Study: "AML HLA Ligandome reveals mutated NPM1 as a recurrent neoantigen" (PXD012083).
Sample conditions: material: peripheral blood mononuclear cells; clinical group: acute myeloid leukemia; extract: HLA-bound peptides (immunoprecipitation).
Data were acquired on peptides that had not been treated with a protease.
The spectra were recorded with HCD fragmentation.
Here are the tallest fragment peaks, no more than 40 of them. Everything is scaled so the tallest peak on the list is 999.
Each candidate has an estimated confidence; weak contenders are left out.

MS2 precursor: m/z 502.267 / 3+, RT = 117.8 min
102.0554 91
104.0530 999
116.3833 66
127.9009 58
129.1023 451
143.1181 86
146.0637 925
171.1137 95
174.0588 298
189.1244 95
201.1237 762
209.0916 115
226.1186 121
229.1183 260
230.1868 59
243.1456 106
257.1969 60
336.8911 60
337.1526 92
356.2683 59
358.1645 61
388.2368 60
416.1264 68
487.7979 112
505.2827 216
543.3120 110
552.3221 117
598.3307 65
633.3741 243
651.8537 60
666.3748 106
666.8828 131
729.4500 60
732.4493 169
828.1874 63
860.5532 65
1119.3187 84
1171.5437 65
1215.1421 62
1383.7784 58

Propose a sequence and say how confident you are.
(+42.01)-MDLENKVKKMGLG
Confidence: 0.99

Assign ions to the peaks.
ion	m/z
imm E	102.0554
imm M	104.0530
a1	146.0637
y2-18	171.1137
b1	174.0588
y2	189.1244
int. DL-28	201.1237
int. DL	229.1183
int. NK	243.1456
int. KK	257.1969
int. KVK	356.2683
int. DLE	358.1645
int. KKM	388.2368
y9^2+	487.7979
y5	505.2827
y10-18^2+	543.3120
y10^2+	552.3221
y6	633.3741
y12^2+	666.3748
y12^2+ isotope	666.8828
y7	732.4493
y8	860.5532